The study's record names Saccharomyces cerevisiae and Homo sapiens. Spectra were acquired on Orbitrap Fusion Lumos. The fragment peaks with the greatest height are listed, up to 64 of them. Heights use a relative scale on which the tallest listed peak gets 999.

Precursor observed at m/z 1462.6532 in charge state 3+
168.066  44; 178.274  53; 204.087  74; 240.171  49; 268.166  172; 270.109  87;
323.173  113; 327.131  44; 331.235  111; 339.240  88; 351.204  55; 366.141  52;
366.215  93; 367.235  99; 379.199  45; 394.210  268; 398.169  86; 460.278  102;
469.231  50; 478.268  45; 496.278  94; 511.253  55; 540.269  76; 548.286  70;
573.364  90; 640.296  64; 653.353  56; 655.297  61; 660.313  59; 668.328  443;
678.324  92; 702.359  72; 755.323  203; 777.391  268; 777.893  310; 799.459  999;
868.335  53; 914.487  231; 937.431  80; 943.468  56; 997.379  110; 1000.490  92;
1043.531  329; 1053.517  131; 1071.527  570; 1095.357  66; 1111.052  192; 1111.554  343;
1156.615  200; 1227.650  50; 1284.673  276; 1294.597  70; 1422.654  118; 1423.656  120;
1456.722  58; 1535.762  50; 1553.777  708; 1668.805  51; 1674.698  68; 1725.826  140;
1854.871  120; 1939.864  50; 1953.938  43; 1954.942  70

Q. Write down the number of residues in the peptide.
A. It has 45 residues.

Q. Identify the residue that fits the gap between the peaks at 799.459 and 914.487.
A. The gap amounts to 115.028; the matching residue is aspartate (D) at residue mass 115.027.

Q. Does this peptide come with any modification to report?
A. Yes, the peptide has phosphorylation on S17.

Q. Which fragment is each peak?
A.
331.235,y3 +AIK
460.278,y4 +E
573.364,y5 +L
799.459,y7 +PE
914.487,y8 +D
1043.531,y9 +E
1156.615,y10 +I
1227.650,y11 +A
1284.673,y12 +G
1456.722,y14 +GD
1553.777,y15 +P
777.391,y15++
1668.805,y16 +D
1725.826,y17 +G
1854.871,y18 +E
1953.938,y19 +V
1111.052,y22++ +PGL
323.173,b4
394.210,b5 +A
548.286,b7 +PG
702.359,b9 +PG
943.468,b12 +PGS
1000.490,b13 +G
1071.527,b14 +A
1535.762,y15-H2O
1053.517,b14-H2O
366.215,a5
268.166,int. PGL
270.109,int. GDP
327.131,int. GDPG
367.235,int. PGLV
398.169,int. PGDGA
469.231,int. PELE
496.278,int. PGLVE
511.253,int. PGDGAI
540.269,int. PELEA
653.353,int. PELEAI
777.893,y15++ 13C
1111.554,y22++ 13C
1954.942,y19 13C

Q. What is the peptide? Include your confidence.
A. APPGAPGPGPGSGAPGS[Phospho]QEEEEEPGLVEGDPGDGAIEDPELEAIK
Assignment confidence: confident, 99%
Runners-up: nothing close